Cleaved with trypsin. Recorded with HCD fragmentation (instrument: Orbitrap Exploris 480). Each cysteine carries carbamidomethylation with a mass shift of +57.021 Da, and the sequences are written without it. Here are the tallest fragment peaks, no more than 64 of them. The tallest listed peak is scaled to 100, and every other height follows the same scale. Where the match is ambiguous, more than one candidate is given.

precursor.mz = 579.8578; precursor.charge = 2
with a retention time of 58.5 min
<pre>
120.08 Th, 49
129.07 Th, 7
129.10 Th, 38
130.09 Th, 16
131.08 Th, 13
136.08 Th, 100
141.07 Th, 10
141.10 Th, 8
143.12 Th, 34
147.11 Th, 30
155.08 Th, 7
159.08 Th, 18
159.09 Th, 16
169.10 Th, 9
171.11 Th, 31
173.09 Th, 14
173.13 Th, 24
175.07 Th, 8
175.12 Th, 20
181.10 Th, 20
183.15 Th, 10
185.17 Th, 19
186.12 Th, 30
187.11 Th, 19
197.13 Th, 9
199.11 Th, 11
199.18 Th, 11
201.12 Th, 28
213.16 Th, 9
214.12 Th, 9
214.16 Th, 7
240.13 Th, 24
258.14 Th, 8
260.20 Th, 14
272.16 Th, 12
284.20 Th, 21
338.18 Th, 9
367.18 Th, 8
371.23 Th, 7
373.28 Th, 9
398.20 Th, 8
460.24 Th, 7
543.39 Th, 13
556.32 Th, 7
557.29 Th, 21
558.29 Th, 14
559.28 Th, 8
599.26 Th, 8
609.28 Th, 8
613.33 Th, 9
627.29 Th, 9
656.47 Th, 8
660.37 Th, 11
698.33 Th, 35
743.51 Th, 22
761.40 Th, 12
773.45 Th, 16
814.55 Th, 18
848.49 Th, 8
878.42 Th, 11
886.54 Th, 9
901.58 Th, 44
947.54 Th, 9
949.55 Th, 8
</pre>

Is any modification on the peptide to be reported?
No modification to report.

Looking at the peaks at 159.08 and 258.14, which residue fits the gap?
Spacing 99.06 -> valine (V), residue mass 99.07.

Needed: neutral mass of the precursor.
1157.701 Da; that is (m/z − 1.00728) times 2.

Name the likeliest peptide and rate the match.
  GTVSASLGLILK: near certain

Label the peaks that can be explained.
901.58 (y9) | 129.10 (y1-H2O) | 147.11 (y1) | 240.13 (b3-H2O) | 743.51 (y7) | 284.20 (int(LGL)) | 159.08 (b2) | 814.55 (y8) | 130.09 (y1-NH3) | 260.20 (y2) | 543.39 (y5) | 131.08 (a2) | 272.16 (int(ASL)) | 141.07 (b2-H2O) | 373.28 (y3) | 398.20 (b5-H2O) | 656.47 (y6) | 258.14 (b3) | 371.23 (int(SLGL))